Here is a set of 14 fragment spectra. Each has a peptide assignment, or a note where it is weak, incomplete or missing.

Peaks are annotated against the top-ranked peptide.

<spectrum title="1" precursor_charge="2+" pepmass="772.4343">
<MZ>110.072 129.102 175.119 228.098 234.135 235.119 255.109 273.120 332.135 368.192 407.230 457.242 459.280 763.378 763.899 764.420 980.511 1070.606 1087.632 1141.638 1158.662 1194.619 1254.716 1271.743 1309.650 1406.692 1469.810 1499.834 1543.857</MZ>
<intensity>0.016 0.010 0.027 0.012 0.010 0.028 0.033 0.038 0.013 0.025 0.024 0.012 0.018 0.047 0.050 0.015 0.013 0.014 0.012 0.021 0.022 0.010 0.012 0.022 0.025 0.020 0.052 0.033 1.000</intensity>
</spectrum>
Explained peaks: 175.119 y1 | 255.109 b2-18 | 273.120 b2 | 368.192 b3-18 | 457.242 b4 | 459.280 y4 | 1070.606 y10-17 | 1087.632 y10 | 1141.638 y11-17 | 1158.662 y11 | 1254.716 y12-17 | 1271.743 y12 | 1543.857 parent
Hits:
- (cam)-NTIATTAILEAGRR [0.40]

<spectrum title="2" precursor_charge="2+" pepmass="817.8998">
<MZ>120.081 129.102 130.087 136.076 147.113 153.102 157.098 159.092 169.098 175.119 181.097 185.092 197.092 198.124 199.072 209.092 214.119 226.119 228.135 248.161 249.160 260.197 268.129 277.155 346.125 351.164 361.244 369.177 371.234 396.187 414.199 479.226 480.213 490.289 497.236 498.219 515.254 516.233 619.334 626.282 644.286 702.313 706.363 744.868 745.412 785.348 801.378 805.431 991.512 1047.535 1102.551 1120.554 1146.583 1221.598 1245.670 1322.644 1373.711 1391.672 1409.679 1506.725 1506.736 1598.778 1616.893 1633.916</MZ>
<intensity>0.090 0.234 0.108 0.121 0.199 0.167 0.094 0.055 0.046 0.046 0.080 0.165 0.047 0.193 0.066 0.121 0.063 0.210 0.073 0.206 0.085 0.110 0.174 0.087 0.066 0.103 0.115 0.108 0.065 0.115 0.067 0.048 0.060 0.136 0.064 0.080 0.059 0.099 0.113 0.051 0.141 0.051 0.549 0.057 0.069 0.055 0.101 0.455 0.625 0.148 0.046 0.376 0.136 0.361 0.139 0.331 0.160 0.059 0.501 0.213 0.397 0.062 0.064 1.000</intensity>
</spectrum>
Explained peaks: 129.102 y1-18 | 130.087 y1-17 | 147.113 y1 | 157.098 int. PS-28 | 159.092 W immonium | 185.092 int. PS | 198.124 a2 | 226.119 b2 | 248.161 y2 | 346.125 int. SEE | 361.244 y3 | 396.187 b4-18 | 414.199 b4 | 490.289 y4 | 497.236 b5-18 | 516.233 int. PSTTE | 619.334 y5 | 626.282 b6-18 | 644.286 b6 | 702.313 int. PSTTEW | 706.363 y6 | 744.868 y13-18^2 | 805.431 y7 | 991.512 y8 | 1102.551 y9-18 | 1120.554 y9 | 1221.598 y10 | 1322.644 y11 | 1391.672 y12-18 | 1409.679 y12 | 1506.736 y13
Hits:
- (cam)-APSTTEWVSEELTK [0.55]

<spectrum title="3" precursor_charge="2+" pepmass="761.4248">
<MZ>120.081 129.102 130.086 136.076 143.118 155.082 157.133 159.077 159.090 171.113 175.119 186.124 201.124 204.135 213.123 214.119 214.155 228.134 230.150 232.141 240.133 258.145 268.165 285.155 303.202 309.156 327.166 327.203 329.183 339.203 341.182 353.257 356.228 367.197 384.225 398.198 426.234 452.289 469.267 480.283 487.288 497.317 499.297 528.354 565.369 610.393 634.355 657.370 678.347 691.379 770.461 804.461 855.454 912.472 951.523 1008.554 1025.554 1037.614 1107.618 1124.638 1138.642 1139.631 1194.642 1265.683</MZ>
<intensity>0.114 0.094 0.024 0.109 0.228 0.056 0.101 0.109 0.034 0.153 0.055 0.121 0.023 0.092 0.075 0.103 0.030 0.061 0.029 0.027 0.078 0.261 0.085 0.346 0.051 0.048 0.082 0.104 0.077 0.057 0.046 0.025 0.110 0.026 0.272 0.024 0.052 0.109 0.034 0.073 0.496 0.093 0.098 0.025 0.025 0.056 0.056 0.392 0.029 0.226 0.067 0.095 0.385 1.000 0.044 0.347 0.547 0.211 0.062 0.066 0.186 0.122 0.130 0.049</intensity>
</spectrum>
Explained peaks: 143.118 a2 | 155.082 int. GP | 171.113 b2 | 175.119 y1 | 186.124 int. NV-28 | 214.119 int. NV | 228.134 int. IN | 232.141 y2 | 268.165 int. LGP | 285.155 b3 | 327.203 int. INV | 356.228 a4 | 367.197 b4-17 | 384.225 b4 | 480.283 b5-17 | 499.297 y5 | 610.393 b6 | 855.454 y8 | 912.472 y9 | 1025.554 y10 | 1138.642 y11
Hits:
- GINVLLGPC(cam)VGPLGR [0.90]
Calculated mass: 1520.8497 Da
Explained intensity: 49%
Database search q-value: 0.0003

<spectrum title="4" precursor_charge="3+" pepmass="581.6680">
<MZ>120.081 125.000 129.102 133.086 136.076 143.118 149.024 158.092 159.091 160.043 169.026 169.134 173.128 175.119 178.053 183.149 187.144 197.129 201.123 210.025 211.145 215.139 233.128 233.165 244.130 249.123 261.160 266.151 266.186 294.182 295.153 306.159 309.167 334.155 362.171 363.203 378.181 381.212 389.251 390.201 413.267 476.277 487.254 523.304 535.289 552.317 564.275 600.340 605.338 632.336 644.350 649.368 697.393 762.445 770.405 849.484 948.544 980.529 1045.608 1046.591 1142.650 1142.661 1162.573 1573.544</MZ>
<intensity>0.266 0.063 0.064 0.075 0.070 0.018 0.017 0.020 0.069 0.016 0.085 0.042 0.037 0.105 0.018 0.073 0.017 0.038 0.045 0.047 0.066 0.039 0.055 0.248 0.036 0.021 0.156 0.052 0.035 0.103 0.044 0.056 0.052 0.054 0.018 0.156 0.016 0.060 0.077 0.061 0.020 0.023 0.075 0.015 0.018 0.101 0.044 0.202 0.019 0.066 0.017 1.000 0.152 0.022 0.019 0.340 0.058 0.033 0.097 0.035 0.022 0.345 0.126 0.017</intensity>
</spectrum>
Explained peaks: 120.081 F immonium | 136.076 Y immonium | 158.092 y1-17 | 169.134 int. PV-28 | 173.128 int. SL-28 | 175.119 y1 | 183.149 int. PL-28 | 187.144 int. TI-28 | 197.129 int. PV | 201.123 int. SL | 211.145 int. PL | 215.139 int. TI | 233.165 a2 | 261.160 b2 | 294.182 int. PPV | 362.171 int. PYT | 381.212 int. PPVS | 389.251 y3 | 390.201 b3 | 487.254 b4 | 523.304 y9^2 | 535.289 y4-17 | 552.317 y4 | 600.340 b5 | 632.336 y5-17 | 649.368 y5 | 697.393 b6 | 762.445 y6 | 849.484 y7 | 948.544 y8 | 980.529 b9 | 1045.608 y9 | 1142.661 y10
Hits:
- FLEPLPPVSLPYTIR isolated at M+1 [0.99]
Calculated mass: 1740.9814 Da
Explained intensity: 75%
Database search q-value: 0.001

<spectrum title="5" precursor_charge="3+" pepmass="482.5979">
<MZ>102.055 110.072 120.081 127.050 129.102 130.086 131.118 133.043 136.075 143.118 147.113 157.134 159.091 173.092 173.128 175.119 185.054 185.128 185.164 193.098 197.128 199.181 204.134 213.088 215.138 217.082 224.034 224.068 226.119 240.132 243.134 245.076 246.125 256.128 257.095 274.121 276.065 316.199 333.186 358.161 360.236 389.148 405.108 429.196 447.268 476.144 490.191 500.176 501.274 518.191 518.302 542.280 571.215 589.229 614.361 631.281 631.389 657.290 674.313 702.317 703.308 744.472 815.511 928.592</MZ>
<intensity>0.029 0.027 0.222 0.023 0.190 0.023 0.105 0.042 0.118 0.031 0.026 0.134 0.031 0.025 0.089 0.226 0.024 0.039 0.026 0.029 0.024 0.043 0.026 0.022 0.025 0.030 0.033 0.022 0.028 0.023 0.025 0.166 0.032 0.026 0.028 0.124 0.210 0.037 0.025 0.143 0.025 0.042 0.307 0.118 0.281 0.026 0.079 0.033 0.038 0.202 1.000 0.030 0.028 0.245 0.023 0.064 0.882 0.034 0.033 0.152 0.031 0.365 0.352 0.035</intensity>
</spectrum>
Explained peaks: 102.055 E immonium | 133.043 C(cam) immonium | 157.134 int. IA-28 | 175.119 y1 | 185.128 int. IA | 215.138 int. EI-28 | 217.082 int. DE-28 | 243.134 int. EI | 245.076 int. DE | 246.125 a2 | 274.121 b2 | 276.065 int. C(cam)D | 316.199 y5^2 | 358.161 int. DEI | 360.236 y2 | 389.148 b3 | 405.108 int. C(cam)DE | 429.196 int. DEIA | 447.268 y3 | 500.176 b4-18 | 501.274 y4-17 | 518.191 b4 | 518.302 y4 | 614.361 y5-17 | 631.281 b5 | 631.389 y5 | 674.313 a6 | 702.317 b6 | 744.472 y6 | 815.511 y7 | 928.592 y8
Hits:
- IC(cam)DEIAIIASK(cam)R [0.90]
Calculated mass: 1444.7708 Da
Explained intensity: 75%
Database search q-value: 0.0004

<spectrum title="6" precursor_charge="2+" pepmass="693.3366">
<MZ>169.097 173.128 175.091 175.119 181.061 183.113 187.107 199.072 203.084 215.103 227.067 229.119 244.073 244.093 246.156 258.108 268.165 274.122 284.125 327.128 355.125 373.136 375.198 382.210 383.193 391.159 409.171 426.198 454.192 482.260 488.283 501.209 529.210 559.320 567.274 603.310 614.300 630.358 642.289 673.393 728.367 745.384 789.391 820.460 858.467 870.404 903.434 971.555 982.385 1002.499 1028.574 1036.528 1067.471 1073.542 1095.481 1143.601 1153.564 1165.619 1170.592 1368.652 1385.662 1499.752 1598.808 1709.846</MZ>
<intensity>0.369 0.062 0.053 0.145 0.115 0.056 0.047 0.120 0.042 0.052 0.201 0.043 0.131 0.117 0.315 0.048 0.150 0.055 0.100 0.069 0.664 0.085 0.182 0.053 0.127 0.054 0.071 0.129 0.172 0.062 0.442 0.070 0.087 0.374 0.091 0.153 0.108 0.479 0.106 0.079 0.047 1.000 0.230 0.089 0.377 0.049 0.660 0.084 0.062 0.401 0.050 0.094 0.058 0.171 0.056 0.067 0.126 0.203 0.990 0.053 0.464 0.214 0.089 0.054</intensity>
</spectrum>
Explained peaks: 175.091 a2 | 203.084 b2 | 673.393 y7 | 820.460 y8 | 1036.528 y10
Hits:
- AMFSEFGPITSAK [0.30]

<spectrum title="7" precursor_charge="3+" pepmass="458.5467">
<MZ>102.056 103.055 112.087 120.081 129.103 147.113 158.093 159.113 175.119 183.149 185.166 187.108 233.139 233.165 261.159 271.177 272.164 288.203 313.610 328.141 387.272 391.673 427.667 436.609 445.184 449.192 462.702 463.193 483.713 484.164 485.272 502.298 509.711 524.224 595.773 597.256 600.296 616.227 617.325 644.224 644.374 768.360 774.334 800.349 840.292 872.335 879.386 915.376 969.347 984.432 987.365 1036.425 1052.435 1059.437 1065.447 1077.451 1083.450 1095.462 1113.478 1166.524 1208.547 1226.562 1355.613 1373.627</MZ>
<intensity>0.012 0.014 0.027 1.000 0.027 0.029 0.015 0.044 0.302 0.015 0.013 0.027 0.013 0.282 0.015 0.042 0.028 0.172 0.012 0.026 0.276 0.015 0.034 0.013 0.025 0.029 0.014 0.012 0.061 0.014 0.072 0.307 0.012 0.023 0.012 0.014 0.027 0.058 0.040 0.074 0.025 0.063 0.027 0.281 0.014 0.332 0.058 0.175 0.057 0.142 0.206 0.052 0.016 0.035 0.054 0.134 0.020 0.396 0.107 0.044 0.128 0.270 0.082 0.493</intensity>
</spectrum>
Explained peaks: 102.056 E immonium | 112.087 R-17 immonium | 120.081 F immonium | 158.093 y1-17 | 175.119 y1 | 233.165 a2 | 261.159 b2 | 271.177 y2-17 | 288.203 y2 | 328.141 y5^2 | 387.272 y3 | 483.713 y8-18^2 | 485.272 y4-17 | 502.298 y4 | 768.360 y6 | 872.335 b7 | 879.386 y7-18 | 969.347 b8-18 | 984.432 y8 | 987.365 b8 | 1095.462 y9-18 | 1113.478 y9 | 1208.547 y10-18 | 1226.562 y10 | 1373.627 parent
Hits:
- FIESEIDDVIR and a calcium ion in place of two protons (+37.947 Da), position not fixed by the fragments [0.90]

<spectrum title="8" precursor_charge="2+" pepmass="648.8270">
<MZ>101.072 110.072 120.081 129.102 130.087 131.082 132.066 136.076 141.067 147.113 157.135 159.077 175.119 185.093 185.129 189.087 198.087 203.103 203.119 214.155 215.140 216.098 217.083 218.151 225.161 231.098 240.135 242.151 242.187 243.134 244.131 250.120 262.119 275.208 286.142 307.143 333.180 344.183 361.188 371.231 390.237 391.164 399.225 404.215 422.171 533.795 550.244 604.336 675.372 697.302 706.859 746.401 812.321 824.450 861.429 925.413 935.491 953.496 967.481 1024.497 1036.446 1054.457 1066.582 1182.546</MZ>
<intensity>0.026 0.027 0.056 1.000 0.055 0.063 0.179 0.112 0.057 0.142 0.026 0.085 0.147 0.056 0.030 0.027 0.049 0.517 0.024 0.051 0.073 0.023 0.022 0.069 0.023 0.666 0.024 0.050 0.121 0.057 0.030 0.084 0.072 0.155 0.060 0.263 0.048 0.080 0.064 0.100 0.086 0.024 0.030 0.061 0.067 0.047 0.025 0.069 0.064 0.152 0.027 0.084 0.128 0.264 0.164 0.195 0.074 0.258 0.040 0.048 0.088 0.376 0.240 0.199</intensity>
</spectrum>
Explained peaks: 101.072 Q immonium | 120.081 F immonium | 129.102 y1-18 | 130.087 y1-17 | 147.113 y1 | 225.161 b2-17 | 242.187 b2 | 307.143 y2 | 371.231 b3 | 391.164 int. DFQ | 422.171 y3 | 697.302 y5 | 746.401 b6 | 812.321 y6 | 925.413 y7 | 1036.446 y8-18 | 1054.457 y8 | 1182.546 y9
Hits:
- IKELDFQDC(cam)K isolated at M+1 [0.90]
Calculated mass: 1294.6227 Da
Explained intensity: 41%
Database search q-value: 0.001

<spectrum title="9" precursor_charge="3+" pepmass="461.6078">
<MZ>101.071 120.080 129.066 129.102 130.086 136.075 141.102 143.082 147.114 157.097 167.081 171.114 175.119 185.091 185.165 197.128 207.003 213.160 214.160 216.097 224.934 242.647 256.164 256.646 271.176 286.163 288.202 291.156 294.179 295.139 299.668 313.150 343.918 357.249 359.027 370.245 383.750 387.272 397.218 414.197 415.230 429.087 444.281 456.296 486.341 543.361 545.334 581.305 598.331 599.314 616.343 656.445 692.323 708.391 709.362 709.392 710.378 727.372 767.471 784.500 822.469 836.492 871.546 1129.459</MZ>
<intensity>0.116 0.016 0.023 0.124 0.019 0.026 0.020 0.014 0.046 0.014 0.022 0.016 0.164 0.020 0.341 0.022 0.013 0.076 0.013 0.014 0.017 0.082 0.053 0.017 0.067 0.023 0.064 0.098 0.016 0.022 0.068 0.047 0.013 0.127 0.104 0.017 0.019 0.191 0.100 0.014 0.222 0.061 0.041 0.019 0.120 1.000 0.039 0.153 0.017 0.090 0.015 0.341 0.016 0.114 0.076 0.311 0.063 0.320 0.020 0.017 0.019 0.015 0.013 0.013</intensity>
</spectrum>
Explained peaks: 101.071 Q immonium | 129.066 int. GA | 129.102 int. GV-28 | 157.097 int. GV | 167.081 int. PS-18 | 171.114 int. IG | 175.119 y1 | 185.091 int. PS | 185.165 int. VL-28 | 213.160 int. VL | 216.097 int. SQ | 256.164 int. GVV | 256.646 b5^2 | 271.176 y2-17 | 288.202 y2 | 291.156 b6-18^2 | 295.139 int. PSQ-18 | 313.150 int. PSQ | 370.245 y3-17 | 387.272 y3 | 397.218 b4-18 | 414.197 int. TPSQ | 415.230 b4 | 486.341 y4 | 543.361 y5 | 581.305 b6-18 | 599.314 b6 | 656.445 y6 | 709.362 b7-18 | 727.372 b7 | 767.471 y7-17 | 784.500 y7 | 871.546 y8
Hits:
- (cam)-KGATPSQIGVVLR [0.35]

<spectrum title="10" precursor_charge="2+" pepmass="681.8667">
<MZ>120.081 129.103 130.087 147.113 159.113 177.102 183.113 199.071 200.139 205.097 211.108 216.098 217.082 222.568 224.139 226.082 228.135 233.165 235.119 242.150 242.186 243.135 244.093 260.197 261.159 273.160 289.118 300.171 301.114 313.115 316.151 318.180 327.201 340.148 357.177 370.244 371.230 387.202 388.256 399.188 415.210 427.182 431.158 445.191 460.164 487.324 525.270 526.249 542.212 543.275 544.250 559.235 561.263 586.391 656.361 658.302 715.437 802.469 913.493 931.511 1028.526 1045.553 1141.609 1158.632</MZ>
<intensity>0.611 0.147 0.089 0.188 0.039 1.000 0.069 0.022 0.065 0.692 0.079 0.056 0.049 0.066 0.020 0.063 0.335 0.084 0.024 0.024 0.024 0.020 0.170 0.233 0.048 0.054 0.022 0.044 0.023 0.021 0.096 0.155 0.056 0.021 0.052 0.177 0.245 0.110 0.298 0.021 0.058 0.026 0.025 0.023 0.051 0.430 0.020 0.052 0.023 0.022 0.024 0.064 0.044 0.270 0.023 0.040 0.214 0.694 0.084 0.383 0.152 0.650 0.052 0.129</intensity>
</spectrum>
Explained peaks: 120.081 F immonium | 129.103 y1-18 | 130.087 y1-17 | 147.113 y1 | 177.102 a2 | 199.071 int. ES-18 | 200.139 int. LN-28 | 205.097 b2 | 216.098 int. NE-28 | 217.082 int. ES | 226.082 int. NE-18 | 228.135 int. LN | 233.165 int. FL-28 | 242.150 int. QL | 242.186 y2-18 | 244.093 int. NE | 260.197 y2 | 261.159 int. FL | 300.171 b3-18 | 316.151 int. SEV | 318.180 b3 | 327.201 int. VVQ | 357.177 int. LNE | 370.244 y3-18 | 371.230 y3-17 | 388.256 y3 | 445.191 int. ESEV | 487.324 y4 | 561.263 b5 | 586.391 y5 | 715.437 y6 | 802.469 y7 | 913.493 y8-18 | 931.511 y8 | 1028.526 y9-17 | 1045.553 y9 | 1141.609 y10-17 | 1158.632 y10
Hits:
- GFLNESEVVQLK [0.99]
Calculated mass: 1361.7191 Da
Explained intensity: 89%
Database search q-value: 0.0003

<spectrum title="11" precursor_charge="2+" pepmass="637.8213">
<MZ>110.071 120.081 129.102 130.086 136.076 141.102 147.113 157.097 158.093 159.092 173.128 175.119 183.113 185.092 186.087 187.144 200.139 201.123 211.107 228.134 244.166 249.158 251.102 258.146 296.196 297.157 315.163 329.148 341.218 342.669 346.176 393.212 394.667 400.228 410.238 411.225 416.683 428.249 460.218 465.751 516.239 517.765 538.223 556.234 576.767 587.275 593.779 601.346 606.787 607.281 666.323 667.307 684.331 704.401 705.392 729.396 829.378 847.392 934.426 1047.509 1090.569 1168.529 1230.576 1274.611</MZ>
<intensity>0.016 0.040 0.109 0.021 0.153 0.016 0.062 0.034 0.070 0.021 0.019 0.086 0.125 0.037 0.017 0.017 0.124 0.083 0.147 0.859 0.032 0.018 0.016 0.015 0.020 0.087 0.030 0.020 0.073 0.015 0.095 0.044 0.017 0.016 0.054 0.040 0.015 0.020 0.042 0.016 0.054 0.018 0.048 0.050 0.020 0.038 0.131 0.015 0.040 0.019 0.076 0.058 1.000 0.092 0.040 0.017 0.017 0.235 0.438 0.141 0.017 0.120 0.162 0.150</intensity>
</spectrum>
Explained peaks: 129.102 y1-18 | 130.086 y1-17 | 136.076 Y immonium | 147.113 y1 | 173.128 int. IS-28 | 183.113 int. IS-18 | 200.139 a2 | 201.123 int. IS | 211.107 b2-17 | 228.134 b2 | 251.102 int. SY | 258.146 y2-17 | 297.157 int. NIS-18 | 315.163 int. NIS | 341.218 b3 | 342.669 y7^2 | 410.238 b4-18 | 411.225 b4-17 | 428.249 b4 | 516.239 y5 | 538.223 int. PAN(-nh3)GSQ | 587.275 y6 | 666.323 y7-18 | 667.307 y7-17 | 684.331 y7 | 829.378 y8-18 | 847.392 y8 | 934.426 y9 | 1047.509 y10
Hits:
- LNISYPAN(-nh3)GSQK [0.55]
- LNISYPANGSQ(-nh3)K [0.15]
Localization is not certain.

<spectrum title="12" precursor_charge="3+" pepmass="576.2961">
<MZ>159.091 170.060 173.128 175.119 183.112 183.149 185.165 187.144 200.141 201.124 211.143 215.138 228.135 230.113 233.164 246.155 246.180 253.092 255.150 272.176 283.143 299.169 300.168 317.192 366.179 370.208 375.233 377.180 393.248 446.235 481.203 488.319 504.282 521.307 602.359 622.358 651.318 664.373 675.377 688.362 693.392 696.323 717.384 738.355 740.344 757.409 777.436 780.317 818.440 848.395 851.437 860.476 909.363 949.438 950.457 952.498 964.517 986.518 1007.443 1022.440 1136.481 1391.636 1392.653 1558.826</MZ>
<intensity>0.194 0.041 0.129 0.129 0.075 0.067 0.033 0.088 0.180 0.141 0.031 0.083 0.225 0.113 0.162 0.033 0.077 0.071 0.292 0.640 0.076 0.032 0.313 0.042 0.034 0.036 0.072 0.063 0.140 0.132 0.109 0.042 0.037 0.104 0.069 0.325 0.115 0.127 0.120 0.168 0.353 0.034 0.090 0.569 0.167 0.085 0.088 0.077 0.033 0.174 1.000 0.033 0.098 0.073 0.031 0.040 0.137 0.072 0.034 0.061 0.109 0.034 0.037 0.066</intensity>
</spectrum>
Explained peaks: 175.119 y1 | 246.155 y2 | 300.168 y3-17 | 317.192 y3 | 446.235 y4 | 664.373 b6 | 688.362 y6 | 777.436 b7 | 848.395 y7 | 860.476 b8-18 | 949.438 y8 | 1392.653 b12-17
Hits:
- KLTASYLTC(cam)LEEAAR isolated at M+1 [0.90]
Calculated mass: 1724.8767 Da
Explained intensity: 16%
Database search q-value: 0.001

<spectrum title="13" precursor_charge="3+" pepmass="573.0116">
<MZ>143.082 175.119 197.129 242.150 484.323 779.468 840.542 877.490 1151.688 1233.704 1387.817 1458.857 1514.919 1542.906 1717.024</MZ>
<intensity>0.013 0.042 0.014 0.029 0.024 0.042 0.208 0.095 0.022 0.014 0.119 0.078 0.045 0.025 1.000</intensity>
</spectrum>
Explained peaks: 143.082 b2 | 175.119 y1 | 197.129 int. PV | 242.150 b3 | 484.323 y4 | 779.468 y14-17^2 | 840.542 y7 | 877.490 b9 | 1151.688 y10 | 1233.704 b12 | 1387.817 y12-17 | 1458.857 y13-17 | 1514.919 a15 | 1542.906 b15 | 1717.024 parent
Hits:
- AAVAPRPVDSLRPIVR [0.90]
Calculated mass: 1716.0159 Da
Explained intensity: 100%
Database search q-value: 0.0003

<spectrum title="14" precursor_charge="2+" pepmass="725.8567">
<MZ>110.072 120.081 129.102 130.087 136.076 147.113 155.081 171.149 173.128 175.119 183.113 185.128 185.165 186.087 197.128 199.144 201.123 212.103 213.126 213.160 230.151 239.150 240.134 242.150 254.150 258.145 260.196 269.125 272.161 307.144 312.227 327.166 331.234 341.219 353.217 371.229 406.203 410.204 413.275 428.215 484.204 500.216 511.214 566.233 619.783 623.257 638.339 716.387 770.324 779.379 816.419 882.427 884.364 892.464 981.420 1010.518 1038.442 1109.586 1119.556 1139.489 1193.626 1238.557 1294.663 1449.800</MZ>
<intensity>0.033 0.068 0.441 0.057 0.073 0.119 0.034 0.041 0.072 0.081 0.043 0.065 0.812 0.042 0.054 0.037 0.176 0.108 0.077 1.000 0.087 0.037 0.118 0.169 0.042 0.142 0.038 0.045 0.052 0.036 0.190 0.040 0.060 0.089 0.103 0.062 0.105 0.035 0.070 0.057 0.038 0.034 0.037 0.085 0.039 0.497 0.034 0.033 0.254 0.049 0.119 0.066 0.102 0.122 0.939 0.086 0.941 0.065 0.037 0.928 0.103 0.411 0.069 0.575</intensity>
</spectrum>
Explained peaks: 120.081 F immonium | 155.081 int. GP | 171.149 int. VV-28 | 173.128 int. VT-28 | 175.119 y1 | 183.113 int. VT-18 | 185.165 a2 | 199.144 int. VV | 201.123 int. VT | 212.103 int. PN | 213.160 b2 | 240.134 int. VTG-18 | 258.145 int. VTG | 269.125 int. GPN | 312.227 b3 | 406.203 y4 | 413.275 b4 | 511.214 y10-17^2 | 566.233 y5 | 619.783 y12^2 | 623.257 y6 | 770.324 y7 | 884.364 y8 | 981.420 y9 | 1038.442 y10 | 1139.489 y11 | 1238.557 y12
Hits:
- LVVTGPNFGC(cam)GSSR [0.99]
Calculated mass: 1449.7034 Da
Explained intensity: 69%
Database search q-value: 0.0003

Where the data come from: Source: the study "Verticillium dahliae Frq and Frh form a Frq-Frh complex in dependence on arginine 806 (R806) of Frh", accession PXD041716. Biological source: Verticillium dahliae JR2. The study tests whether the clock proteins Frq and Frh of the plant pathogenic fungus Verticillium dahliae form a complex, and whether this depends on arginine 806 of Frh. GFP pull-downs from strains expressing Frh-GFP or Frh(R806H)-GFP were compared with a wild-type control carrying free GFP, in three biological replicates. The protein sample was treated with trypsin for digestion. Instrument for these spectra: Q Exactive HF. Multiply charged fragments may be listed at their singly charged m/z, since the data were charge-deconvoluted.